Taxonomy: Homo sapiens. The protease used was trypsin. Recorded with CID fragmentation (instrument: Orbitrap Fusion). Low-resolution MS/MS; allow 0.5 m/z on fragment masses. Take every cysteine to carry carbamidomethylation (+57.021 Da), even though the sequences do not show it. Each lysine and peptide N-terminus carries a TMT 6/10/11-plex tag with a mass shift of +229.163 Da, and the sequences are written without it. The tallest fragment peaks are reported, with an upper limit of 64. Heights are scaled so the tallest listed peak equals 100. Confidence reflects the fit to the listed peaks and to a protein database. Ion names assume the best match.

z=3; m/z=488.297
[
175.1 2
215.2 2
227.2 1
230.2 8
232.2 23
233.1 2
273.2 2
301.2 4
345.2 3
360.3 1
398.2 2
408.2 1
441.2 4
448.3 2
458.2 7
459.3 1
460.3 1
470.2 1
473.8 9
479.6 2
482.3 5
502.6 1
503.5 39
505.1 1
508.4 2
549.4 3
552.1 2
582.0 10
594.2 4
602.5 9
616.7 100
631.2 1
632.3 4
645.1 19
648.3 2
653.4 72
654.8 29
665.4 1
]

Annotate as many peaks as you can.
232.2 y2+, 458.2 y4+, 508.4 y7++, 582.0 y8++, 301.2 b1+, 549.4 b3+, 503.5 b5++, 552.1 b6++, 616.7 b7++, 645.1 b8++, 215.2 y2-NH3+, 441.2 y4-NH3+, 482.3 parent-H2O+++, 459.3 y4+ M+1

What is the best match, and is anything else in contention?
AFTVKPEGR
Certainty: very high, 99%
Next best: none found

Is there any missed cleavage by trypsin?
No missed sites.

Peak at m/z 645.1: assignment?
m/z 645.1: b8++, the first 8 residues (AFTVKPEG), charge 2+.

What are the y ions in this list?
y2, y4, y7 and y8.

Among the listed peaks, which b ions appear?
b1, b3, b5, b6, b7 and b8.